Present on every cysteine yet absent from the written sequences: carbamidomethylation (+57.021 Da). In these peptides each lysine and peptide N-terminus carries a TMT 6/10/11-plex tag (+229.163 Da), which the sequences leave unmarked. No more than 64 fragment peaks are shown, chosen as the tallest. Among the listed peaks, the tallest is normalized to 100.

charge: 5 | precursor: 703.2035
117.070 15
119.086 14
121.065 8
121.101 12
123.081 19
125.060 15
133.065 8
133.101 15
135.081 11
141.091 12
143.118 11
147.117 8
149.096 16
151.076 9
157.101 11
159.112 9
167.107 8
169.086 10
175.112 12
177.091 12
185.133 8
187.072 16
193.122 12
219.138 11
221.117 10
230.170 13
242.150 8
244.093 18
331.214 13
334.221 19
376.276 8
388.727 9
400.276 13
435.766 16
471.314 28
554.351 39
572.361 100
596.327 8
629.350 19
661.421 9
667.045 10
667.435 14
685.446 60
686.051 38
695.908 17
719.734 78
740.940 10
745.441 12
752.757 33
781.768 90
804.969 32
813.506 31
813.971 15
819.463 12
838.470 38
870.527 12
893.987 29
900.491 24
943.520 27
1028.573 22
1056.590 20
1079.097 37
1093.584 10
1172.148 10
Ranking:
* AVATLQGEGLSVTGIVCHVGKAEDREK [secure]
Modified residues: only the fixed ones
Elemental formula: C143[13C]12H262N39[15N]3O47S
Precursor error: +10.6 ppm
Share of listed intensity explained: 74%
Observed mass: 3510.981 Da
Residues whose order the peaks leave open: A1-V2, G20-E23, R25-E26
Peak identities: {"187.072": "GE internal", "230.170": "cleaved tag", "242.150": "LQ internal", "244.093": "GEG internal", "331.214": "y3++", "376.276": "y1", "388.727": "y4++", "400.276": "b2", "471.314": "b3", "554.351": "b4-H2O", "572.361": "b4", "596.327": "y11+++", "629.350": "y12+++", "661.421": "y3", "667.045": "y13+++", "667.435": "b5-H2O", "685.446": "b5", "686.051": "y14+++", "695.908": "y8++", "719.734": "y15+++", "745.441": "y9++", "752.757": "y16+++", "781.768": "y17+++", "804.969": "y10-H2O++", "813.506": "b6", "813.971": "y10++", "819.463": "y18+++", "838.470": "y19+++", "870.527": "b7", "893.987": "y11++", "900.491": "y21+++", "943.520": "y12++", "1028.573": "y14++", "1056.590": "b9", "1079.097": "y15++", "1172.148": "y17++"}

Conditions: This sample is of Mus musculus origin. Conditions of this sample: strain: C57BL/6N; material: small intestine; extract: glycopeptide enriched (ZIC-HILIC); sex: 5 male and 5 female mice plus pooled reference in one TMT set. Proteins were subjected to digestion with trypsin. Setup: Orbitrap Exploris 240, HCD.